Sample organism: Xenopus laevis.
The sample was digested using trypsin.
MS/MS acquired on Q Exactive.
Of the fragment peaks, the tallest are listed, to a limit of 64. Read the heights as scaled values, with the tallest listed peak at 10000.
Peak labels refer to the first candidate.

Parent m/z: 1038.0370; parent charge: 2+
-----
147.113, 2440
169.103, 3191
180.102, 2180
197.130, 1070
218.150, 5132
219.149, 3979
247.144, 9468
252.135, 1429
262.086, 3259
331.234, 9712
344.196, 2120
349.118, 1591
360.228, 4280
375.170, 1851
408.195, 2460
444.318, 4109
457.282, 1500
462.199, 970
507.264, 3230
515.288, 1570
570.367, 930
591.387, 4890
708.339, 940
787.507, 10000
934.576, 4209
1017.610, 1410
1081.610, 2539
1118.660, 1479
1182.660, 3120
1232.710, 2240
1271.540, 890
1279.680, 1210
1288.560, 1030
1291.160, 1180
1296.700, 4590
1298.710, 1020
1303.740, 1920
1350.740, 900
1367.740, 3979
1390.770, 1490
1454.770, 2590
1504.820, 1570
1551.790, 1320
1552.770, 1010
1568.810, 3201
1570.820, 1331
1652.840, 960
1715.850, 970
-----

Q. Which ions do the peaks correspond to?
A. y1 at 147.113; y2 at 218.150; y3 at 331.234; y4 at 444.318; y5 at 591.387; y7 at 787.507; y8 at 934.576; y9 at 1081.610; y10 at 1182.660; y11 at 1296.700; y12 at 1367.740; y13 at 1454.770; y14 at 1568.810; y15 at 1715.850; b2 at 247.144; b3 at 360.228; b4 at 507.264; b6 at 708.339; b11 at 1288.560; y9-CH4SO at 1017.610; y10-CH4SO at 1118.660; y11-CH4SO at 1232.710; y11-NH3 at 1279.680; y12-CH4SO at 1303.740; y13-CH4SO at 1390.770; y14-CH4SO at 1504.820; y14-NH3 at 1551.790; b11-NH3 at 1271.540; a2 at 219.149; int PV at 197.130; int M[Oxidation]N at 262.086; int FPV at 344.196; int M[Oxidation]NS at 349.118; int IM[Oxidation]N at 375.170; int FIM[Oxidation] at 408.195; int PVFI at 457.282; int IM[Oxidation]NS at 462.199; int PVFIL at 570.367

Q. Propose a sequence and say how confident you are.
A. VFIM[Oxidation]NSANTM[Oxidation]FPVFILAK (99%)

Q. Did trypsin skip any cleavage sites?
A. The peptide contains none.

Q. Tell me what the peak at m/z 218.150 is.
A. m/z 218.150 is due to y2, that is, the last 2 residues (AK), charge 1+.

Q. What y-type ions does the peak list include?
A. y1, y2, y3, y4, y5, y7, y8, y9, y10, y11, y12, y13, y14 and y15.

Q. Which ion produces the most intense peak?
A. Ion: y7. m/z: 787.507. Corresponds to the last 7 residues (PVFILAK), charge 1+.